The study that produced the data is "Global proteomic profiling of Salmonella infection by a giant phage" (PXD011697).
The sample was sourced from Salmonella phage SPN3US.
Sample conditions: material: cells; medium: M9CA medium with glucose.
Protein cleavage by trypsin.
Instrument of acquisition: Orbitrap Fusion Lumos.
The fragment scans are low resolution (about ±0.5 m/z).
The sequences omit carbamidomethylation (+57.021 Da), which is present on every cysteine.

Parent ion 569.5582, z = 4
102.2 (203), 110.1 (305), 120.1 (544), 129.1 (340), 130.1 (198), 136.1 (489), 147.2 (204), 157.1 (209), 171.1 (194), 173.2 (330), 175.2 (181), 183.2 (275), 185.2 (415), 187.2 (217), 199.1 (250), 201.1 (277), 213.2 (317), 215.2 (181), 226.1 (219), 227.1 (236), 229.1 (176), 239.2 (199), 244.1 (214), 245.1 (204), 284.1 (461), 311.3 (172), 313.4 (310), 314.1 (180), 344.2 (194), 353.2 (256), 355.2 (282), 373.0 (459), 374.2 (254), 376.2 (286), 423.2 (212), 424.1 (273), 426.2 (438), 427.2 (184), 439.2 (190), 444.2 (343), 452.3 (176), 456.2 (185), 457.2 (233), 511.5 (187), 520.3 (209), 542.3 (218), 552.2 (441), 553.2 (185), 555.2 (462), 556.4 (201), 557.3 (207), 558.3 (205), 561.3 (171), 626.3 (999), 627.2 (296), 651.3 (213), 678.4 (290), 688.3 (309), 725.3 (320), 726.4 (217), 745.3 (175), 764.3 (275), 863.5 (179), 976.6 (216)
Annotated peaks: 147.2 = y1 +K, 284.1 = y2 +H, 355.2 = y3 +A, 426.2 = y4 +A, 555.2 = y5 +E, 626.3 = y6 +A, 725.3 = y7 +V, 688.3 = y13++, 244.1 = b2 +EN, 129.1 = y1-H2O, 226.1 = b2-H2O, 373.0 = b3-H2O, 444.2 = b4-H2O, 110.1 = H immonium, 556.4 = y5 isotope
Possible sequences:
1. ENM(+15.99)ALVLITHDLALVAEAAHK (very high)
Elemental formula: C100H167N27O31S
Matched intensity: 32%
Cleavages seen: 9 of 20
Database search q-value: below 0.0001
Order not fixed by the main ion series: E1-N2, M3-I8, T9-L14